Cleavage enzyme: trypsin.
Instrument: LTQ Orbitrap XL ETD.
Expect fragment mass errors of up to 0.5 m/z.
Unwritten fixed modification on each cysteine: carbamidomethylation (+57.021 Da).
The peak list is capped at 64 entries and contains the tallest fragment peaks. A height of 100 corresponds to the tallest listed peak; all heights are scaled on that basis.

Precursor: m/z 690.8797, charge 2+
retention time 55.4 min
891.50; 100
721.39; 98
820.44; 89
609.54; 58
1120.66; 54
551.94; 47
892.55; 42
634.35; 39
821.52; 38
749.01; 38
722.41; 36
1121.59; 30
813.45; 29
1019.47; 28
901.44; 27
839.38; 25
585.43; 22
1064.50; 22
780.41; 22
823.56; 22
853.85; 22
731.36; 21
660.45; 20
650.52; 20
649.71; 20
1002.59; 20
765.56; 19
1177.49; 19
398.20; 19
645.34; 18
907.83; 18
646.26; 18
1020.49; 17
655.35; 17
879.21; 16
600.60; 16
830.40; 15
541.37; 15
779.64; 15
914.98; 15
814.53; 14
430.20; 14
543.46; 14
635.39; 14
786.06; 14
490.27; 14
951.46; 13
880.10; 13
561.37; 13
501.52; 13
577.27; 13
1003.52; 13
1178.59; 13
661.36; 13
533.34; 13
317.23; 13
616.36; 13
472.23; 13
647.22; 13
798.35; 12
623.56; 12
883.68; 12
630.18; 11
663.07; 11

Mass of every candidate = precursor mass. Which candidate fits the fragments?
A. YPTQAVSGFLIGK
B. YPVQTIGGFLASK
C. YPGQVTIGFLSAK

A
The b and y ions that match come to 16 for A, 2 for B and 3 for C.

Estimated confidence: 0.99
Ion assignments: {"317.23": "y3", "430.20": "y4", "472.23": "b4-H2O", "490.27": "b4", "551.94": "y11-H2O 2+", "577.27": "y5", "609.54": "y12 2+", "634.35": "y6", "635.39": "y6 13C", "660.45": "b6", "721.39": "y7", "722.41": "y7 13C", "820.44": "y8", "821.52": "y8 13C", "891.50": "y9", "892.55": "y9 13C", "951.46": "b9", "1019.47": "y10", "1020.49": "y10 13C", "1064.50": "b10", "1120.66": "y11", "1121.59": "y11 13C"}